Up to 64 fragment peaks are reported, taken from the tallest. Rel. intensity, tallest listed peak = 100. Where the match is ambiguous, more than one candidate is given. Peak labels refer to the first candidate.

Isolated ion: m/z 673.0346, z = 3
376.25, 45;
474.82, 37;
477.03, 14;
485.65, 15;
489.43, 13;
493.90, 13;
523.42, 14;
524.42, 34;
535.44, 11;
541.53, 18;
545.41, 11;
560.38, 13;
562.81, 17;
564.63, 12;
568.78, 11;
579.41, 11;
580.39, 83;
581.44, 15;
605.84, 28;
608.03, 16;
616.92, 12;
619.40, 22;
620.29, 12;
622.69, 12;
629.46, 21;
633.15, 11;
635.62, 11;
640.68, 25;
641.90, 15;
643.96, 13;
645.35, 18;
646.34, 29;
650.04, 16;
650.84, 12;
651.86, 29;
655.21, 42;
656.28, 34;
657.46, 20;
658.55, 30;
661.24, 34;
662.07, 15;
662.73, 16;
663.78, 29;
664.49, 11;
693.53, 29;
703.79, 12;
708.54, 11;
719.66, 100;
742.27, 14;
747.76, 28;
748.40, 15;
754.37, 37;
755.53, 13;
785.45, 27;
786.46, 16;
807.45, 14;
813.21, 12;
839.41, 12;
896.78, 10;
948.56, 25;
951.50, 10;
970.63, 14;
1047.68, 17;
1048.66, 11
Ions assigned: 376.25 = y1+; 523.42 = y2+; 580.39 = y3+; 693.53 = y4+; 807.45 = y5+; 970.63 = y6+; 535.44 = y7++; 616.92 = y8++; 785.45 = b5+; 948.56 = b6+; 474.82 = b6++; 1047.68 = b7+; 524.42 = b7++; 605.84 = b8++; 719.66 = b10++; 581.44 = y3+ M+1; 786.46 = b5+ M+1; 1048.66 = b7+ M+1
First choice: [TMT6plex]-NDNLVYVYNLGM[Oxidation]K[TMT6plex], confident, 99%
Modified residues: a TMT 6/10/11-plex tag on the N-terminus, oxidation on M12 and a TMT 6/10/11-plex tag on K13
Elemental formula: C85[13C]8H147N19[15N]2O26S
Explained intensity: 39%
Measured neutral mass: 2016.082 Da

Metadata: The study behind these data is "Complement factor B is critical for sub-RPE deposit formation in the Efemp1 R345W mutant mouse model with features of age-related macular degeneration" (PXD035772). The sample derives from Mus musculus. Protease used: trypsin. Which instrument and fragmentation? Orbitrap Fusion Lumos and CID. The fragment scans are low resolution (about ±0.5 m/z).